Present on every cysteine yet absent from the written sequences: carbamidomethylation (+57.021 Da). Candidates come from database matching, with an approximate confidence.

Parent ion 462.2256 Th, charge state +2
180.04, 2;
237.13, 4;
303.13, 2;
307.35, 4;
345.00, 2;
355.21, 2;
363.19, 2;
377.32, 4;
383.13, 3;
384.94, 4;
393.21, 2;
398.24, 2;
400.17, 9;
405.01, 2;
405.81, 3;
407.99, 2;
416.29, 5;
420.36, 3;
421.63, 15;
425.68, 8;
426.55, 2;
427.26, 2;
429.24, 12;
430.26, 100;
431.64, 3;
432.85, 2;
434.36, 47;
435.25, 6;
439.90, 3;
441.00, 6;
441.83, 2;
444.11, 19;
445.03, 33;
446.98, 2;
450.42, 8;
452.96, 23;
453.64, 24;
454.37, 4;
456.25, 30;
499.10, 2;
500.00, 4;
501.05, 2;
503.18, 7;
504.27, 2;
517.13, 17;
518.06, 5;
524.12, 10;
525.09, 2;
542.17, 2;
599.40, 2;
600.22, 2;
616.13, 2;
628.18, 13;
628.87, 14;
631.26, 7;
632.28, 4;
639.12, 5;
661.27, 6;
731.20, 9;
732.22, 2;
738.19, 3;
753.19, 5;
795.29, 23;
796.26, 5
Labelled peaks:
* 452.96 = p-H2O(2+)
* 795.29 = y7
* 524.12 = y4
* 731.20 = b7-H2O
* 400.17 = b4
* 796.26 = y7 13C
* 639.12 = y5
* 377.32 = y3
* 383.13 = b4-NH3
* 738.19 = y6
* 525.09 = y4 13C
Potential peptides:
1. KGVDM[+15.9949]AMR (fair)
2. KGVDMAM[+15.9949]R (speculative)
Positional isomers that this scan does not fully resolve.
Measured neutral mass: 922.437 Da

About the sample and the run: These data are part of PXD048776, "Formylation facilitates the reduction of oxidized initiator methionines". The material is from Escherichia coli. Enzyme: trypsin. Spectra were acquired by CID fragmentation. Expect fragment mass errors of up to 0.5 m/z.